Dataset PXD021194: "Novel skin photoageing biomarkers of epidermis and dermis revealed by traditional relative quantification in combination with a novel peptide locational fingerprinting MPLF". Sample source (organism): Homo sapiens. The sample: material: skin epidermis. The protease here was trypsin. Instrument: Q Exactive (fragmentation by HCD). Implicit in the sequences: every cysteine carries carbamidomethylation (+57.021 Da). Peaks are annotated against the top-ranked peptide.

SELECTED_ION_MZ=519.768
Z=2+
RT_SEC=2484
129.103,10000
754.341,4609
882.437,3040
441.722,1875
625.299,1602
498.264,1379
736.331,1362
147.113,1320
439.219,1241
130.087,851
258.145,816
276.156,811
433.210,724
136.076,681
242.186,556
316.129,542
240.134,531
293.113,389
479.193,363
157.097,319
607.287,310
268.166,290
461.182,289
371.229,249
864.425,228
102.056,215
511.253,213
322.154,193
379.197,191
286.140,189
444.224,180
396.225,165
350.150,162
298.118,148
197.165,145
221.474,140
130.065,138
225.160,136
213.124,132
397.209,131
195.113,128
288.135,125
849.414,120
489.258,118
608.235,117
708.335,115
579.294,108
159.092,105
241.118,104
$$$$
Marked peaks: 147.113: y1 +K; 276.156: y2 +E; 439.219: y3 +Y; 625.299: y4 +W; 754.341: y5 +E; 882.437: y6 +K; 441.722: y6(2+); 157.097: b1 +[Carbamyl]-I; 130.087: y1-NH3; 258.145: y2-H2O; 607.287: y4-H2O; 736.331: y5-H2O; 864.425: y6-H2O; 433.210: y6-NH3(2+); 268.166: b2-NH3; 396.225: b3-H2O; 397.209: b3-NH3; 129.103: a1; 511.253: p-NH3(2+); 288.135: internal EW-CO; 293.113: internal YE; 298.118: internal EW-H2O; 316.129: internal EW; 322.154: internal WY-CO; 350.150: internal WY; 444.224: internal KEW; 461.182: internal EWY-H2O; 479.193: internal EWY; 608.235: internal EWYE; 102.056: E immonium; 136.076: Y immonium; 159.092: W immonium
Sequences that fit:
  [Carbamyl]-IKEWYEK | probable
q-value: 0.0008; Source protein: Keratin, type I cytoskeletal 10 (KRT10, P13645); Order not fixed by the main ion series: none